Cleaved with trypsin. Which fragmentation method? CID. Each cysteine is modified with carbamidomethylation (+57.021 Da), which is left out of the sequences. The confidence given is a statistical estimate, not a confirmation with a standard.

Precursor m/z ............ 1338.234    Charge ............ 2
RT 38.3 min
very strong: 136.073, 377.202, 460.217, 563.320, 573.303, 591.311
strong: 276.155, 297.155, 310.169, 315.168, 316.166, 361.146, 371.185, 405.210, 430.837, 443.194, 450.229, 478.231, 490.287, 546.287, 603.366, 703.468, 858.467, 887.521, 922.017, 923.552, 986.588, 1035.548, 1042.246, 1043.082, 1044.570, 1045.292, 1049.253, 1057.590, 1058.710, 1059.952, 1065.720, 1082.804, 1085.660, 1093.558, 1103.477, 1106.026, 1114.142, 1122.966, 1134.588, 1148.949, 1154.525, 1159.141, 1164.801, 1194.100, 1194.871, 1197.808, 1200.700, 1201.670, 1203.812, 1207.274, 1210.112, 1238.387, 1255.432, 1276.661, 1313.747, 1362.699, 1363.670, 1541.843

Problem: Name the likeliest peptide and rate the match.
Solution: SVGAYLPAVFEEVLDVVNAVILTEK
Confidence in the match: confident, 99%

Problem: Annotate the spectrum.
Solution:
imm(Y)	136.073
y2	276.155
b4-H2O	297.155
b4	315.168
y3	377.202
int GAYL	405.210
b5-H2O	460.217
b5	478.231
y4	490.287
a6	563.320
b6-H2O	573.303
b6	591.311
y5	603.366
b9	858.467
y8	887.521
y9	986.588
y19^2	1043.082
y10	1085.660
b11	1134.588
y11	1200.700
y12	1313.747
b13	1362.699

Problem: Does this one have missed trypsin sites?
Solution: No missed cleavages.